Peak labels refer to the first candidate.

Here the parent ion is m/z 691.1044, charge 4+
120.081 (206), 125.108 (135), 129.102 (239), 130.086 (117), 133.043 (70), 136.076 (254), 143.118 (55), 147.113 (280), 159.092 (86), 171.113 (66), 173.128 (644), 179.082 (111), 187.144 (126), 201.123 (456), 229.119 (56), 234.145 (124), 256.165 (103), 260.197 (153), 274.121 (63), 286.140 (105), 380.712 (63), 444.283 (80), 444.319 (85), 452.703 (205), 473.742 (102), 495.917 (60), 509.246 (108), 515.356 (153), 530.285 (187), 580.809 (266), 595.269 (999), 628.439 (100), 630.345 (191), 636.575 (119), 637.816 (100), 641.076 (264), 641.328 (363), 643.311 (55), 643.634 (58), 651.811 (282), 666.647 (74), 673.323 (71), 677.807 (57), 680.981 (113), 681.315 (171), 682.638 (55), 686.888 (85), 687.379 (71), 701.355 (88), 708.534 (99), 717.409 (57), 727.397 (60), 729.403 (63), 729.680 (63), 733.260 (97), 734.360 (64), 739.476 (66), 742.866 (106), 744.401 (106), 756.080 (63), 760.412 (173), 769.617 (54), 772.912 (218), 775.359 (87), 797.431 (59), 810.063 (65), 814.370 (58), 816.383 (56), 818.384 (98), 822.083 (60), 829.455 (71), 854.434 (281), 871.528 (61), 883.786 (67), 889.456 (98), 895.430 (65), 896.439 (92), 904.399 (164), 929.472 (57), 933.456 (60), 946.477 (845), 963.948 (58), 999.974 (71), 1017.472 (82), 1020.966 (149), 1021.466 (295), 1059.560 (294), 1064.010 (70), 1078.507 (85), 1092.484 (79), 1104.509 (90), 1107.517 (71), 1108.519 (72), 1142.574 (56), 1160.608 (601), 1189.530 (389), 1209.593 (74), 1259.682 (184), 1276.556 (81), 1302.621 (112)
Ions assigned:
147.113 → y1 +K
234.145 → y2 +S
444.283 → y4 +PL
760.412 → y6 +C[Carbamidomethyl]R
380.712 → y6++
889.456 → y7 +E
946.477 → y8 +G
473.742 → y8++
1059.560 → y9 +I
530.285 → y9++
1160.608 → y10 +T
580.809 → y10++
1259.682 → y11 +V
630.345 → y11++
686.888 → y12++ +I
744.401 → y13++ +D
772.912 → y14++ +G
829.455 → y15++ +L
822.083 → y21+++
854.434 → y22+++ +P
641.076 → y22++++
201.123 → b2 +LS
1104.509 → b9
637.816 → b11++ +LG
129.102 → y1-H2O
130.086 → y1-NH3
742.866 → b13-H2O++
173.128 → a2
143.118 → LG-CO internal
171.113 → LG internal
229.119 → VE internal
286.140 → LGD internal
775.359 → PC[Carbamidomethyl]FRDV internal
120.081 → immonium F
133.043 → immonium C(cam)
641.328 → y22++++ isotope
Rank 1: LSPC[Carbamidomethyl]FRDVELGDIVTIGEC[Carbamidomethyl]RPLSK (high, 99%)
Mods: carbamidomethylation on C4 and carbamidomethylation on C19
Intensity explained: 50%
Bond coverage: 15 of 23
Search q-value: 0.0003
Peptide ends: one end was not made by the enzyme
Stretches of unproven order: L1-S2, C4-E9, C19-R20, P21-L22

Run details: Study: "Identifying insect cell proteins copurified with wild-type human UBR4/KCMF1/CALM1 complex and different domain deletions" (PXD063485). The biological material was derived from Trichoplusia ni. Sample conditions: strain: High Five cells; material: purified recombinant human UBR4/KCMF1/CALM1 complex with copurified insect proteins; extract: HisTrap affinity and size-exclusion purification. The digestion used trypsin. Instrument and fragmentation method: Orbitrap Exploris 480, HCD.